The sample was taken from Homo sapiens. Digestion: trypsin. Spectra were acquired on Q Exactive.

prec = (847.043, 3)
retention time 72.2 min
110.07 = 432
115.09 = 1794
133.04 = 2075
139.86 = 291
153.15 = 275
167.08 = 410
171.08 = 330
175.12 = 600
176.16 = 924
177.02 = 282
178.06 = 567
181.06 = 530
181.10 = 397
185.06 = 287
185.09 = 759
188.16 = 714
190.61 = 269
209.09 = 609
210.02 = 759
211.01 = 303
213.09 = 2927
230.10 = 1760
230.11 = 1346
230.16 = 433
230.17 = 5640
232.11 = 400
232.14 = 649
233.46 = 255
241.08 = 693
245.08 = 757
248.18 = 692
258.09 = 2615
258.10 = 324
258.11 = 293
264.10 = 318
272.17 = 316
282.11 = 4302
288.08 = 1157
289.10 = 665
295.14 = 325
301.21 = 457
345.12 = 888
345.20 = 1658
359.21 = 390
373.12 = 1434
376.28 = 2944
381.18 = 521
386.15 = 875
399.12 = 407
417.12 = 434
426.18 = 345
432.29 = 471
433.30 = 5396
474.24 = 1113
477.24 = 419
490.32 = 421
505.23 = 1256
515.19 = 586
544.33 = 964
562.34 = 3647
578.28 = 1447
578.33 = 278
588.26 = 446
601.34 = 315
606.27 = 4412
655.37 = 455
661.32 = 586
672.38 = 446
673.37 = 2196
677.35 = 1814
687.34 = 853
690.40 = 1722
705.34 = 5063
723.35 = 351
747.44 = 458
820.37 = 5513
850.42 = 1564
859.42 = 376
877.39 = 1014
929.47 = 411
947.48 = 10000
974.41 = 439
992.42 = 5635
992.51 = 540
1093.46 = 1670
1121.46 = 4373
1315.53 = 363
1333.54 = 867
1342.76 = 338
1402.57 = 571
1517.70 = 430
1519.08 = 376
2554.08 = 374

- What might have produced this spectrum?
  (+229.16)-DC(+57.02)TVN(+0.98)GDEPDC(+57.02)VPC(+57.02)QEGK(+229.16)
Conf.: 0.99

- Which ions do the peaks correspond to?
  {"133.04": "C(cam) immonium", "185.09": "int(PD-CO)", "213.09": "int(PD)", "230.10": "int(PC(+57.02)-CO)", "230.11": "int(QE-CO)", "230.17": "cleaved tag", "245.08": "int(DE)", "258.09": "int(PC(+57.02))", "258.11": "int(QE)", "288.08": "int(N(+0.98)GD)", "289.10": "int(C(+57.02)Q)", "345.20": "b1", "373.12": "int(PDC(+57.02))", "376.28": "y1", "386.15": "int(PC(+57.02)Q)", "417.12": "int(N(+0.98)GDE)", "433.30": "y2", "474.24": "y6(2+)", "477.24": "a2", "505.23": "b2", "515.19": "int(PC(+57.02)QE)", "544.33": "y3-H2O", "562.34": "y3", "578.28": "a3", "588.26": "b3-H2O", "606.27": "b3", "672.38": "y4-H2O", "673.37": "y4-NH3", "677.35": "a4", "687.34": "b4-H2O", "690.40": "y4", "705.34": "b4", "820.37": "b5", "850.42": "y5", "877.39": "b6", "929.47": "y6-H2O", "947.48": "y6", "974.41": "b7-H2O", "992.42": "b7", "1093.46": "a8", "1121.46": "b8", "1315.53": "b10-H2O", "1333.54": "b10"}

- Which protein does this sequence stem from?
  Tumor necrosis factor receptor superfamily member 6 (FAS, P25445), residues 72 to 89.

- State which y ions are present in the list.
  y1, y2, y3, y4, y5 and y6.

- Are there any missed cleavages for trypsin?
  The peptide contains none.